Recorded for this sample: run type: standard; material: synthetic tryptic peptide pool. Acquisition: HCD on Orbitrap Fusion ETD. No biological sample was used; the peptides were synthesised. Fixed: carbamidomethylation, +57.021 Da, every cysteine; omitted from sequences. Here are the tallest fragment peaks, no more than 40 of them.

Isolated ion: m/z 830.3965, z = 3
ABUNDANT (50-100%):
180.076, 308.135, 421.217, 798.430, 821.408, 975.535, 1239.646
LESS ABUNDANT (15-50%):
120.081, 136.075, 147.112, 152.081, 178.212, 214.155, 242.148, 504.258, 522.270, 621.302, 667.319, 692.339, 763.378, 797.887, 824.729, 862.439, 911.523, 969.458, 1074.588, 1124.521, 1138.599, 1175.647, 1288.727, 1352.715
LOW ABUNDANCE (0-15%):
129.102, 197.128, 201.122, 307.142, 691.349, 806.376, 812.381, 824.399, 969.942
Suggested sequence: QIYFTLESHENALHDAEIACK
Reliability: 90%
Modifications: only the fixed ones; Molecular formula: C109H165N29O36S; Theoretical neutral mass: 2488.1693 Da; Mass error: -0.6 ppm; Intensity explained: 27%; Neutral mass: 2488.168 Da; Order not shown by the fragments: Q1-I2, Y3-F4, T5-E7, S8-E10, N11-H14, A16-A19
Fragment matches: 120.081 -> imm(F), 129.102 -> y1-H2O, 136.075 -> imm(Y), 147.112 -> y1, 214.155 -> a2, 242.148 -> b2, 307.142 -> y2, 621.302 -> y11(2+), 691.349 -> y6, 797.887 -> y14(2+), 806.376 -> y7, 824.399 -> parent-H2O(3+), 824.729 -> parent-NH3(3+), 969.458 -> y17(2+), 1124.521 -> y19(2+)